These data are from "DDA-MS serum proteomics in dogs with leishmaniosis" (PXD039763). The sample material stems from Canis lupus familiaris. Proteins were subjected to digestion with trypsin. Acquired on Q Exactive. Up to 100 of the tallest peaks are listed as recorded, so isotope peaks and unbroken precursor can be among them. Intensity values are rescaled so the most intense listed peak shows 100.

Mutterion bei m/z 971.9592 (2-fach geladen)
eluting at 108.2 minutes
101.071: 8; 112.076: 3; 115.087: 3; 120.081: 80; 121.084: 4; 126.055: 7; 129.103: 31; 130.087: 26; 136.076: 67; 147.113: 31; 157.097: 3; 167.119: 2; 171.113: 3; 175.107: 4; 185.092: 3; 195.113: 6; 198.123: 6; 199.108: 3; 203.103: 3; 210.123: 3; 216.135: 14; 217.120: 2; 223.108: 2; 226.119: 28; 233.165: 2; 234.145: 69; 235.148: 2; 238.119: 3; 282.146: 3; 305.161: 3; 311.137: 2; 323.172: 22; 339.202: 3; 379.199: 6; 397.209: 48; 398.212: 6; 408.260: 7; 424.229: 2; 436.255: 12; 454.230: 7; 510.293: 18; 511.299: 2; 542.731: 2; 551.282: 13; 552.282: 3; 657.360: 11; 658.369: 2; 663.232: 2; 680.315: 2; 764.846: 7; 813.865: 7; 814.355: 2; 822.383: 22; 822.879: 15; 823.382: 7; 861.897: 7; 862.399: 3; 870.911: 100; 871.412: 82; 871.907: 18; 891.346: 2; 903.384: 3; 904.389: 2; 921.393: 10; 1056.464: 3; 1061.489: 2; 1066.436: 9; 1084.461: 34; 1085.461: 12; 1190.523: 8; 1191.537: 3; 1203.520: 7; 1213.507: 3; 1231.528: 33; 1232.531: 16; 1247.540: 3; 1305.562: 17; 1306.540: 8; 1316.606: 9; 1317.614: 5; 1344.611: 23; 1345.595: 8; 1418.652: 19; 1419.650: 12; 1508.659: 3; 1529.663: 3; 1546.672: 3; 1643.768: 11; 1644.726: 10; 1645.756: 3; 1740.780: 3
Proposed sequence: TTPPQLDED[-18.0106]GSYFLYSK
Probability: 60%
Not ruled out: TTPPQLDEDGS[-18.0106]YFLYSK 15%; TTPPQLD[-18.0106]EDGSYFLYSK 5%; something else 20%
Peak annotations under the best match:
y1: 147.113
y2: 234.145
y4: 510.293
y5: 657.360
y9: 1061.489
y11: 1305.562
y12: 1418.652
y14: 1643.768
y14^2: 822.383
y15^2: 870.911
b2: 203.103
b4: 397.209
y1-H2O: 129.103
y1-NH3: 130.087
y2-H2O: 216.135
y2-NH3: 217.120
y13-H2O^2: 764.846
y14-NH3^2: 813.865
y15-H2O^2: 861.897
b2-H2O: 185.092
b3-H2O: 282.146
b4-H2O: 379.199
a2: 175.107
int PP-CO: 167.119
int TP-CO: 171.113
int PP: 195.113
int PQ-CO: 198.123
int TP: 199.108
int PQ: 226.119
int YF: 311.137
int PPQ: 323.172
int PQL: 339.202
int PPQL: 436.255
int PQLD: 454.230
int PPQLD: 551.282
Imm-Q: 101.071
Imm-F: 120.081
Imm-Y: 136.076
Imm-F+i: 121.084
y2+i: 235.148
b4+i: 398.212
y4+i: 511.299
int PPQLD+i: 552.282
y5+i: 658.369
y14^2+i: 822.879
y14^2+2i: 823.382
y15-H2O^2+i: 862.399
y15^2+i: 871.412
y15^2+2i: 871.907
y12+i: 1419.650